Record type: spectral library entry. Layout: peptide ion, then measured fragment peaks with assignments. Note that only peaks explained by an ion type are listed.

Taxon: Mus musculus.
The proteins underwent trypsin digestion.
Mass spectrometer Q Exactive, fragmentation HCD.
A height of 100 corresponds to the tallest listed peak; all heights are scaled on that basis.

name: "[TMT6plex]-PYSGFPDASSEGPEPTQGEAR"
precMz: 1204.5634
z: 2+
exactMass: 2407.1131
msms:
  230.170: 100  # cleaved tag
  753.413: 52  # a5
  634.339: 48  # b4
  462.290: 36  # a2
  758.379: 36  # y7
  781.405: 33  # b5
  993.488: 29  # b7
  490.287: 28  # b2
  577.317: 27  # b3
  175.119: 27  # y1
  1041.496: 23  # y10
  246.156: 23  # y2
  1415.638: 18  # y14
  549.322: 12  # a3
  425.204: 6  # internal PEPT
  616.329: 5  # b4-H2O
  432.221: 5  # y4
  1627.713: 5  # y16
  227.102: 5  # internal PE
  158.092: 4  # y1-NH3
  1064.536: 4  # b8
  1195.562: 4  # prec-H2O(2+)
  120.081: 4  # imm(F)
  1367.637: 3  # b11
  559.308: 3  # b3-H2O
  560.276: 3  # y5
  284.124: 3  # internal PDA
Estimated confidence: 99%

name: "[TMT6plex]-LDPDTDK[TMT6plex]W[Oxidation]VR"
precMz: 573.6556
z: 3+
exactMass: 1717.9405
msms:
  458.282: 100  # b2
  230.171: 93  # cleaved tag
  417.264: 53  # y4(2+)
  175.119: 36  # y1
  631.341: 32  # y8(2+)
  525.301: 29  # y6(2+)
  343.255: 24  # b1
  315.260: 16  # a1
  670.362: 15  # b4
  622.351: 8  # b7(2+)
  886.438: 8  # b6
  158.093: 6  # y1-NH3
  458.253: 5  # y3-H2O
  560.341: 5  # internal K[TMT6plex]W[Oxidation]
  213.087: 4  # internal DP
  988.495: 4  # internal PDTDK[TMT6plex]W[Oxidation]
  786.421: 4  # internal PDTDK[TMT6plex]
  723.386: 4  # b8(2+)
  274.188: 3  # y2
  476.263: 3  # y3
Estimated confidence: 90%